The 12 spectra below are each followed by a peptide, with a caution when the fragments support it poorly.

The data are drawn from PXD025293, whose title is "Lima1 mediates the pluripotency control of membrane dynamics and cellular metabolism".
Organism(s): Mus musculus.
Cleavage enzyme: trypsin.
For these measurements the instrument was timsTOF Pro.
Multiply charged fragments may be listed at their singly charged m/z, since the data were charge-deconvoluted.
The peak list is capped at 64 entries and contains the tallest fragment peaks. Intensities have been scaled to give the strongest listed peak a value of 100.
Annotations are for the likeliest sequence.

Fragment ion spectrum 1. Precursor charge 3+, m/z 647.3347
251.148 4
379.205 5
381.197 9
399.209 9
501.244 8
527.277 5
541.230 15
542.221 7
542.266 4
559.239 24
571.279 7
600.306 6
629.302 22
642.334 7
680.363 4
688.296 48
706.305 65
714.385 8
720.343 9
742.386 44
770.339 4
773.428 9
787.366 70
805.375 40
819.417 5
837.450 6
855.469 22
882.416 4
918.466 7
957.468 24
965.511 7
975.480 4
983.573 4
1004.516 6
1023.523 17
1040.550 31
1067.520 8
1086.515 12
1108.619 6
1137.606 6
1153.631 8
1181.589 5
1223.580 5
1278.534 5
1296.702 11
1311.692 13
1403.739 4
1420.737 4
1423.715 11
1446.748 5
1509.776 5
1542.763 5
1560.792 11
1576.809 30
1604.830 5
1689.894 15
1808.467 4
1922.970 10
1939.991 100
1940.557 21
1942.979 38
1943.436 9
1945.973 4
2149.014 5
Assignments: nothing assigned
ID: unassigned

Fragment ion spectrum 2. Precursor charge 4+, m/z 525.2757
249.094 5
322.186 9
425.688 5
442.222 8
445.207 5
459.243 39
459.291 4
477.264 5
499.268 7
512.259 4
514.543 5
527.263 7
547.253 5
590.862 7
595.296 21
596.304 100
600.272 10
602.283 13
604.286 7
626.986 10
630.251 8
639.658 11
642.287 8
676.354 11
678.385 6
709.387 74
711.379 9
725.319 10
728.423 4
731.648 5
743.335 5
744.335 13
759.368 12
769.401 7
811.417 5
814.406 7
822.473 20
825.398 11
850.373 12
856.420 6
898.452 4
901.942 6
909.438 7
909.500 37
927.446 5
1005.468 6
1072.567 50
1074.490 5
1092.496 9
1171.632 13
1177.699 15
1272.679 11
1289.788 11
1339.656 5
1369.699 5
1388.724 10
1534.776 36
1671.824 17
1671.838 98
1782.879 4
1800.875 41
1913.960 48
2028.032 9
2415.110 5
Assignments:
- y2 +FR, 322.186
- y3 +H, 459.243
- y4 +H, 596.304
- y5 +L, 709.387
- y6 +I, 822.473
- y7 +S, 909.500
- y8 +Y, 1072.567
- y9 +V, 1171.632
- y10 +T, 1272.679
- y12 +FD, 1534.776
- y12 3+, 512.259
- y13 +H, 1671.838
- y14 +E, 1800.875
- y15 +L, 1913.960
- y16 3+ +I, 676.354
- b6, 711.379
- b8 +DT, 927.446
- b10 2+ +VY, 595.296
- y3-NH3, 442.222
- y11-H2O, 1369.699
- y14-H2O, 1782.879
- b8-H2O, 909.438
- b14-H2O 2+, 811.417
- int(LEHF), 527.263
ID: AILEHFDTVYSILHHFR (high, 99%)
Chemical formula: C99H144N26O25 | Calculated monoisotopic mass: 2097.0796 Da | Error: -2.8 ppm | Protein match: Condensin complex subunit 1 (Ncapd2, Q8K2Z4)

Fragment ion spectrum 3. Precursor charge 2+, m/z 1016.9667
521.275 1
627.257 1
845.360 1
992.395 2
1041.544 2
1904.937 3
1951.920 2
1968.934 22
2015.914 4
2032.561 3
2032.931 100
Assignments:
- y4, 521.275
- y8, 1041.544
- b8, 992.395
- precursor, 2032.931
ID: HNIMDFAM(diox)PYFIQVM(ox)K (very low, 25%); HNIM(diox)DFAMPYFIQVM(ox)K (very low, 15%)

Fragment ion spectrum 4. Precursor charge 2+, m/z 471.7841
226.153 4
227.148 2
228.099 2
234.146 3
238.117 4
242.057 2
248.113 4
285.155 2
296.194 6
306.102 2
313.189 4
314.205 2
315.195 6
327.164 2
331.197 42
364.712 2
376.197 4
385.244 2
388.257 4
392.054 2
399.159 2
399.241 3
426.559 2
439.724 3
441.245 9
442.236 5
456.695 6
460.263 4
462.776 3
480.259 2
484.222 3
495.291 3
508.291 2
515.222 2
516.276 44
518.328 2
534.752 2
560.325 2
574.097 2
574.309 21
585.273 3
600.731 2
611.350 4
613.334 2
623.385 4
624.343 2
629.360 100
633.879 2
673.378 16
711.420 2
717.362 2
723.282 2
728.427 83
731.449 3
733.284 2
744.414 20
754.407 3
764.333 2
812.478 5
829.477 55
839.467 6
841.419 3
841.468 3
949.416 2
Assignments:
- y2 +KS, 234.146
- y3 +P, 331.197
- y5 +GQ, 516.276
- y6 +L, 629.360
- y7 +V, 728.427
- y7 2+, 364.712
- y8 +T, 829.477
- b3 +LTV, 314.205
- y3-H2O, 313.189
- y4-H2O, 441.245
- y6-H2O, 611.350
- b3-H2O, 296.194
- precursor-H2O 2+, 462.776
- int(PK), 226.153
ID: LTVLGQPKS (high, 99%)
Chemical formula: C42H75N11O13 | Calculated monoisotopic mass: 941.5546 Da | Error: -1.0 ppm

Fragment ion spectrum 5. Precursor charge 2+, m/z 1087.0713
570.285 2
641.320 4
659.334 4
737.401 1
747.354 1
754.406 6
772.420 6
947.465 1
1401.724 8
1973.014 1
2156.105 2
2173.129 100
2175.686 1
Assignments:
- y6, 747.354
- y8 +SL, 947.465
- y12, 1401.724
- y18, 1973.014
- b7, 659.334
- b8 +L, 772.420
- b6-H2O, 570.285
- b7-H2O, 641.320
- b8-H2O, 754.406
- precursor, 2173.129
ID: SLTGTQALPPLFSLGYHQSR (fairly high, 90%)
Chemical formula: C98H153N27O29 | Calculated monoisotopic mass: 2172.1328 Da | Error: -2.2 ppm | Protein match: Neutral alpha-glucosidase AB (Ganab, Q8BHN3)

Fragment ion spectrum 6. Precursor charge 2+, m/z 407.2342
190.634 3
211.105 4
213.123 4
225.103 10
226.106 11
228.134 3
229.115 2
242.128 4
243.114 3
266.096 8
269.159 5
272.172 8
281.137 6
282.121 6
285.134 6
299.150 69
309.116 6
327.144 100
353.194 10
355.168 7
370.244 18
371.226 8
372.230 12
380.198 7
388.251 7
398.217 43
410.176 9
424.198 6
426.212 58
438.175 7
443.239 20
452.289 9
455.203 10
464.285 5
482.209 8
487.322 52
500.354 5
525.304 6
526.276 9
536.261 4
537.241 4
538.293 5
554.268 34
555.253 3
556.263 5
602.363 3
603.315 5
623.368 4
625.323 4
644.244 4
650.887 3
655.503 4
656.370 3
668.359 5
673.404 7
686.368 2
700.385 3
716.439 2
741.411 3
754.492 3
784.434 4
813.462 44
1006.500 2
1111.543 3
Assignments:
- y3 +QLK, 388.251
- y4 +V, 487.322
- y5 +W, 673.404
- b3 +GT(-h2o)W, 327.144
- b4 +V, 426.212
- b5 +Q, 554.268
- y3-H2O, 370.244
- y3-NH3, 371.226
- y5-NH3, 656.370
- b5-H2O, 536.261
- b5-NH3, 537.241
- a3, 299.150
- a4, 398.217
- a5, 526.276
- precursor, 813.462
- int(VQ), 228.134
ID: GT(-h2o)WVQLK (fairly high, 90%)
Chemical formula: C39H60N10O9 | Calculated monoisotopic mass: 812.4545 Da | Error: -0.8 ppm | Protein match: Large ribosomal subunit protein eL21 (Rpl21, O09167)

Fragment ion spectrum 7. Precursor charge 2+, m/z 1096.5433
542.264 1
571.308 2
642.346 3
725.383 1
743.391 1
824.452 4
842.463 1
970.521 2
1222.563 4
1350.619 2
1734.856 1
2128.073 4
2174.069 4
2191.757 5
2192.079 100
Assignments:
- y4, 542.264
- y10, 1222.563
- y11 +Q, 1350.619
- y15, 1734.856
- b5, 571.308
- b6 +A, 642.346
- b7 +T, 743.391
- b8 +V, 842.463
- b9 +Q, 970.521
- b7-H2O, 725.383
- b8-H2O, 824.452
- precursor, 2192.079
ID: TNIELATVQPGQNFHM(ox)FTK (fairly high, 85%)
Chemical formula: C97H150N26O30S | Calculated monoisotopic mass: 2191.0732 Da | Error: -0.5 ppm | Protein match: Proteasome subunit alpha type-5 (Psma5, Q9Z2U1)

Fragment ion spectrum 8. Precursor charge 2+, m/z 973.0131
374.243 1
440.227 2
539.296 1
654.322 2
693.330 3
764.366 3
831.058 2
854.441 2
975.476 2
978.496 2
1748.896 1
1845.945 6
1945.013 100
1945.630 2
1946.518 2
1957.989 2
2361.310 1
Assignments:
- y5, 693.330
- y6 +A, 764.366
- y8 +TL, 978.496
- y15, 1748.896
- y16 +P, 1845.945
- b4, 440.227
- b5 +V, 539.296
- b6 +D, 654.322
- b8 +SL, 854.441
- precursor, 1945.013
ID: VPWGVDSLITLAFQDQR (high, 99%)
Chemical formula: C89H137N23O26 | Calculated monoisotopic mass: 1944.0105 Da | Error: +0.6 ppm | Protein match: Fascin (Fscn1, Q61553)

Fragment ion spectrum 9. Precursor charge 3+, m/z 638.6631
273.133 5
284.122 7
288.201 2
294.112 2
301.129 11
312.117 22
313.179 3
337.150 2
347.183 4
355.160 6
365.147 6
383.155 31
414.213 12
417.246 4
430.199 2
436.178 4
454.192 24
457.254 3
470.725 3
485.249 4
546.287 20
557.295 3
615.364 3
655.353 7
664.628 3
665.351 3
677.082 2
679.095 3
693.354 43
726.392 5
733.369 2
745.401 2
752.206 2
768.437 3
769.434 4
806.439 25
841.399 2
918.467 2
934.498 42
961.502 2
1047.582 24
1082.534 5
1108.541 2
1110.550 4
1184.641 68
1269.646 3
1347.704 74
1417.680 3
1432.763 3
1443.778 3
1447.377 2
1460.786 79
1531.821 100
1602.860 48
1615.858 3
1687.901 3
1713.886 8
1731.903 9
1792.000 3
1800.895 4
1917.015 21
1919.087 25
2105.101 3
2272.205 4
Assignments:
- y2 +LR, 288.201
- y3 +E, 417.246
- y4 +E, 546.287
- y5 +F, 693.354
- y5 2+, 347.183
- y6 +L, 806.439
- y7 +Q, 934.498
- y8 +L, 1047.582
- y9 +H, 1184.641
- y10 +Y, 1347.704
- y11 +I, 1460.786
- y12 +A, 1531.821
- y13 +A, 1602.860
- y14 +E, 1731.903
- b3 +E(-h2o)AE, 312.117
- b4 +A, 383.155
- b5 +A, 454.192
- b10, 1108.541
- y10-H2O 2+, 665.351
- y14-H2O, 1713.886
- b4-H2O, 365.147
- b5-H2O, 436.178
- a3, 284.122
- a4, 355.160
- int(YH-CO), 273.133
- int(YH), 301.129
- int(IYH), 414.213
- int(AIYH), 485.249
ID: E(-h2o)AEAAIYHLQLFEELR (low, 55%); EAE(-h2o)AAIYHLQLFEELR (very low, 30%)
Protein match: Pyruvate kinase PKM (Pkm, P52480)

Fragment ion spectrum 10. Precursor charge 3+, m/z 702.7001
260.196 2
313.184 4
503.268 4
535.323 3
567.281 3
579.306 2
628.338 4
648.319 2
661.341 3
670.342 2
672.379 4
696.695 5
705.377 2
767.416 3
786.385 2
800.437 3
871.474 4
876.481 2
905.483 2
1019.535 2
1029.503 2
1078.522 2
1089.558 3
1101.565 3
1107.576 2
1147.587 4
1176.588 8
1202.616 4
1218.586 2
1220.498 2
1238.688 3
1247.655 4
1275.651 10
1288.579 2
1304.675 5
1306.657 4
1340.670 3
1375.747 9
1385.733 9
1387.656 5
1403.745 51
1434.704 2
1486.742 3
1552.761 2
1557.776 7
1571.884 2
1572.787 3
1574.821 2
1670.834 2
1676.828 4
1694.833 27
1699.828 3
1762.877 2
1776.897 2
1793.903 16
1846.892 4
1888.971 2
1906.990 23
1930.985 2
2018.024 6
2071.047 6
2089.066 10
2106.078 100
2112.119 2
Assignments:
- y2 +LK, 260.196
- y4 +QF, 535.323
- y5 +H, 672.379
- y6 +Q, 800.437
- y7 +A, 871.474
- y9 +TE, 1101.565
- y10 +T, 1202.616
- y11 2+ +H, 670.342
- y12 +F, 1486.742
- y13 +A, 1557.776
- y14 +H, 1694.833
- y15 +V, 1793.903
- y16 +L, 1906.990
- b3 +AQL, 313.184
- b7, 767.416
- b9 2+ +HT, 503.268
- b12 +TEA, 1306.657
- b13 +Q, 1434.704
- b14 2+ +H, 786.385
- b15 +Q, 1699.828
- b16 +F, 1846.892
- y11-H2O 2+, 661.341
- y14-H2O, 1676.828
- y15-NH3, 1776.897
- y16-H2O, 1888.971
- y17-NH3, 2018.024
- b11-NH3, 1218.586
- precursor-H2O 3+, 696.695
- precursor, 2106.078
ID: AQLVHAFHTTEAQHQFLK (high, 99%)
Chemical formula: C96H144N28O26 | Calculated monoisotopic mass: 2105.0807 Da | Error: -1.0 ppm | Protein match: Ribosomal RNA processing protein 1 homolog A (Rrp1, P56183)

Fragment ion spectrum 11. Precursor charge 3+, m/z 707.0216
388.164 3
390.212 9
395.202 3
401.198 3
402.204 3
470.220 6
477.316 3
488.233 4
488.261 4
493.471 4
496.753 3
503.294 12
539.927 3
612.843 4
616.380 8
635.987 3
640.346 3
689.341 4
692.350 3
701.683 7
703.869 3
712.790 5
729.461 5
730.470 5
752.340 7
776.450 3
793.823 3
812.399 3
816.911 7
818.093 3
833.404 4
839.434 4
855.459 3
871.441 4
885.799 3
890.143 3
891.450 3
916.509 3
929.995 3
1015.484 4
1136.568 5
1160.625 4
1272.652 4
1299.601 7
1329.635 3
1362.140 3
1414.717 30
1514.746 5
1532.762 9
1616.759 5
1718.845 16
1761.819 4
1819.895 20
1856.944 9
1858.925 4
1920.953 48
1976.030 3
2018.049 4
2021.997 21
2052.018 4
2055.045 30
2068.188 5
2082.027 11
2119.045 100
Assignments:
- y3 +WGK, 390.212
- y4 +L, 503.294
- y5 +L, 616.380
- y6 +L, 729.461
- y9 +FM(ox)H, 1160.625
- y12 +QDE, 1532.762
- y14 +SV, 1718.845
- y15 +T, 1819.895
- y16 +T, 1920.953
- y17 +T, 2021.997
- b4, 401.198
- b5 +S, 488.233
- b13 2+, 752.340
- b14 +L, 1616.759
- y10-NH3, 1272.652
- y12-H2O, 1514.746
- y16-CH4SO, 1856.944
- b5-H2O, 470.220
- precursor, 2119.045
- int(HLLL), 477.316
ID: PTTTSVQDEFM(ox)HLLLWGK (high, 98%)
Chemical formula: C96H147N23O29S | Calculated monoisotopic mass: 2118.0456 Da | Error: -1.2 ppm | Protein match: Anaphase-promoting complex subunit 4 (Anapc4, Q91W96)

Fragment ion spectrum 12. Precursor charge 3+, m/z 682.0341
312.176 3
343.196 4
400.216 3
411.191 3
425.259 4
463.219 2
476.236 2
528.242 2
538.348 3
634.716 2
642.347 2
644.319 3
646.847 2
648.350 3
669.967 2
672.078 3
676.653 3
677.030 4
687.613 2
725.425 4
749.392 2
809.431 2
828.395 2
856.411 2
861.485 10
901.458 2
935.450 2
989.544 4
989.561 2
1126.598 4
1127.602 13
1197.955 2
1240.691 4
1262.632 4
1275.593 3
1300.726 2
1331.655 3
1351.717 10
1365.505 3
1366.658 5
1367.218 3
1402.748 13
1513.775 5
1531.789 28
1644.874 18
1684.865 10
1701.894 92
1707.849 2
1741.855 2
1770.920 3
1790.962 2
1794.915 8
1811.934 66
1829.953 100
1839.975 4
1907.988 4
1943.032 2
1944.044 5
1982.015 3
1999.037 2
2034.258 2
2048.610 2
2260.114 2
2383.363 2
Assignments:
- y2 +HR, 312.176
- y3 +L, 425.259
- y4 +I, 538.348
- y6 +HW, 861.485
- y7 +Q, 989.544
- y8 +H, 1126.598
- y10 +YL, 1402.748
- y11 +E, 1531.789
- y12 +L, 1644.874
- y13 +G, 1701.894
- y14 +Q, 1829.953
- y15 +L, 1943.032
- y15 3+, 648.350
- b3 +TLQ, 343.196
- b4 +G, 400.216
- b6 +LE, 642.347
- y11-H2O, 1513.775
- y13-NH3, 1684.865
- y14-H2O, 1811.934
- b8-NH3, 901.458
- int(GLEY), 463.219
- y15 isotope, 1944.044
ID: TLQGLEYLHQHWILHR (high, 99%)
Chemical formula: C95H142N28O23 | Calculated monoisotopic mass: 2043.0803 Da | Error: +0.1 ppm | Protein match: Cyclin-dependent kinase 7 (Cdk7, Q03147)